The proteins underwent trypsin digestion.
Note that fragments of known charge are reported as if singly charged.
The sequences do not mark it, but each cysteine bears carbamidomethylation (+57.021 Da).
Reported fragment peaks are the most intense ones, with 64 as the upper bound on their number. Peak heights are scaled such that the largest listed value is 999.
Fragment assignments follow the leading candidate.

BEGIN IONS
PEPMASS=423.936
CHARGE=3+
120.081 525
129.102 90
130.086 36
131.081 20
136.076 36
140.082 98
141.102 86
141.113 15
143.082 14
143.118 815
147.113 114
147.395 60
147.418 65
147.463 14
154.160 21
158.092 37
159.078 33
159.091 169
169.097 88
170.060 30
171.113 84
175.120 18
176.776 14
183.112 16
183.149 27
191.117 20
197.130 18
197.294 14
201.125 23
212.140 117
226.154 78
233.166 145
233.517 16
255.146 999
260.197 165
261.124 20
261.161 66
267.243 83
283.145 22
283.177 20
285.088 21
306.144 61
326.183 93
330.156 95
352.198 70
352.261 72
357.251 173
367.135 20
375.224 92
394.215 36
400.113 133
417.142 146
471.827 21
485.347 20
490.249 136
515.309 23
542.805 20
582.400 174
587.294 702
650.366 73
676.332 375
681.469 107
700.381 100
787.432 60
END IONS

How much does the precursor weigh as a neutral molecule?
1268.786 Da, calculated as (m/z − 1.00728) × 3.

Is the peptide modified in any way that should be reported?
No modifications to list.

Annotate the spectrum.
y1 = 147.113, y2 = 260.197, y3 = 357.251, y4 = 485.347, y5 = 582.400, y6 = 681.469, b2 = 171.113, y1-18 = 129.102, y1-17 = 130.086, a2 = 143.118, int. SAF = 306.144, immonium F = 120.081

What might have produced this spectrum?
{"GISAFIVPKPIK": "confident"}

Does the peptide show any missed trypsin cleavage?
Zero.